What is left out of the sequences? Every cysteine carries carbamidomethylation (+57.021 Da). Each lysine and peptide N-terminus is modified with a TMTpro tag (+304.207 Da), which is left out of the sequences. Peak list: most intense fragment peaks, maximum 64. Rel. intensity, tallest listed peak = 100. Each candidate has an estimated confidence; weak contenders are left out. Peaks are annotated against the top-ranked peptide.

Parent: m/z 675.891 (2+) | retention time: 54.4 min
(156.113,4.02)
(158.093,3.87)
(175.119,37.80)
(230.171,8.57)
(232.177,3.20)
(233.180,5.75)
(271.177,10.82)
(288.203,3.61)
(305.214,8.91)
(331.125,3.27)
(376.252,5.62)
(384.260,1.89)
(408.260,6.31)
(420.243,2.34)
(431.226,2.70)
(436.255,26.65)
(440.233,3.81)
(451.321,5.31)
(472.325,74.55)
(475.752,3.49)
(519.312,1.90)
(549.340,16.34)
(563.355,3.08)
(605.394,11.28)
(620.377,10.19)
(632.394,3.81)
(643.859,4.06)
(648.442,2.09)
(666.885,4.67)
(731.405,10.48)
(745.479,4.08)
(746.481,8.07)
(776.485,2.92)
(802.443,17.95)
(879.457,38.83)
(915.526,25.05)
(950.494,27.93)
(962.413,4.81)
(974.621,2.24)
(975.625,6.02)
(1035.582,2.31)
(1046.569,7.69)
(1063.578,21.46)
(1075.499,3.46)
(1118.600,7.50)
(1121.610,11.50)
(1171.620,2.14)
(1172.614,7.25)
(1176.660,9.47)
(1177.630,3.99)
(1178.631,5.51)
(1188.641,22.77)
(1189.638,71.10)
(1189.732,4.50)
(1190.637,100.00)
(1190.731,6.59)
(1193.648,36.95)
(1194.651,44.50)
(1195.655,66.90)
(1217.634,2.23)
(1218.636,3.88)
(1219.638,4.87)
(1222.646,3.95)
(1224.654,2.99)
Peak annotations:
472.325,y4
879.457,b6
175.119,y1
950.494,b7
436.255,b1
915.526,y9
1063.578,b8
802.443,y8
549.340,b2
271.177,y2-NH3
731.405,y7
620.377,b3
1176.660,b9
305.214,cleaved tag
408.260,a1
666.885,precursor-H2O^2+
158.093,y1-NH3
288.203,y2
331.125,AGSD internal
1035.582,a8
384.260,y3-NH3
ID: MLAGSDAIIR
Conf.: confident, 99%
Could also be: n/a
Molecular formula: C52[13C]7H104N14[15N]2O17S
Calculated monoisotopic mass: 1349.7662 Da
Share of listed intensity explained: 41%
Bonds covered: 7 of 9
Source protein: Rho guanine nucleotide exchange factor 17 (Arhgef17, Q80U35)
Measured neutral mass: 1349.767 Da

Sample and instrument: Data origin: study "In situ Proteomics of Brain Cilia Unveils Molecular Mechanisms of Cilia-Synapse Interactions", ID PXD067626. Biological source: Mus musculus. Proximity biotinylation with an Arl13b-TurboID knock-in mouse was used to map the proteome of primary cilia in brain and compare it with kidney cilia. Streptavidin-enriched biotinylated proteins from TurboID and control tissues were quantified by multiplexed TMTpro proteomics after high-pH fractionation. Sample details: extract: streptavidin-enriched biotinylated proteins; fraction: fraction 7. Peptides were generated by digestion with trypsin. Fragmentation was done with HCD.